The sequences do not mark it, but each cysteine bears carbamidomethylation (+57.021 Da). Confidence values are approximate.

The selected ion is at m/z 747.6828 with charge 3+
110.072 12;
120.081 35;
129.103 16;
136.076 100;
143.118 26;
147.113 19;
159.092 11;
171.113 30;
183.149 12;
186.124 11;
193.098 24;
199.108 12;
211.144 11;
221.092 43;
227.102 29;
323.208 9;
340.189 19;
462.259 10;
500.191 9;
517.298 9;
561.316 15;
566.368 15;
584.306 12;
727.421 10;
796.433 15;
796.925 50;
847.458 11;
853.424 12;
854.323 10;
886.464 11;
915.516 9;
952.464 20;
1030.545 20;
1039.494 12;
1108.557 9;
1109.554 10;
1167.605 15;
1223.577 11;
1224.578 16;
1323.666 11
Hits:
1) YGADELFDYHDADVIEQIK: 0.90
Modifications: none
Molecular formula: C101H145N23O35
Calculated mass: 2240.0273 Da
Error: -0.3 ppm
Cleavages seen: 8 of 18
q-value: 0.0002
Protein: Uncharacterized protein YNL134C (YNL134C, P53912)
Organism: Saccharomyces cerevisiae
Cleavage: one end was not made by the enzyme
Matched peaks:
y1	147.113
y4	517.298
y8	915.516
y9	1030.545
y10	1167.605
y10^2	584.306
y14^2	853.424
y18^2	1039.494
b2	221.092
y1-H2O	129.103
a2	193.098
immonium H	110.072
immonium F	120.081
immonium Y	136.076

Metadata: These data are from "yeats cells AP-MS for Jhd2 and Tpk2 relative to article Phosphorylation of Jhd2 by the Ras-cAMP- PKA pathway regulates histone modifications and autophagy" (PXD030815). Sample organism: Saccharomyces cerevisiae. The peptides come from proteins digested with trypsin. The spectra come from Q Exactive HF, and fragmentation was by HCD.